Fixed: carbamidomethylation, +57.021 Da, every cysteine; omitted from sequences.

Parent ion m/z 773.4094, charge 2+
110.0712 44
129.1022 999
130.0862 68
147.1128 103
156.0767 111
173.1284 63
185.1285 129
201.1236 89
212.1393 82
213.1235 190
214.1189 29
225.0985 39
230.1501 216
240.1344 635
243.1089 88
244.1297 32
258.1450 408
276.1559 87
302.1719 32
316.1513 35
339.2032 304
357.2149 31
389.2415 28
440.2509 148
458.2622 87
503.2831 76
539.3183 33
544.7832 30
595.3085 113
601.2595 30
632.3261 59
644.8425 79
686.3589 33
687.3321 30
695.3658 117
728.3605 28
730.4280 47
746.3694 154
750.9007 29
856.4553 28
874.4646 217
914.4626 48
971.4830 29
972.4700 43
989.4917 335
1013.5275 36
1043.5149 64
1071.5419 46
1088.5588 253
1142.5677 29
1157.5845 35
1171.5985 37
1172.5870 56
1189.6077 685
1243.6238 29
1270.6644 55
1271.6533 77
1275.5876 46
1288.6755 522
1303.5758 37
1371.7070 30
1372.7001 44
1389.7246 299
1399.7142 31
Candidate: no peptide assigned
Precursor neutral mass: 1544.804 Da

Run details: In terms of species, the sample is from Borreliella burgdorferi. Experimental condition: run type: fraction series; strain: B31-5A4; extract: total proteome, high pH reversed-phase fractionation; fraction: fraction 7.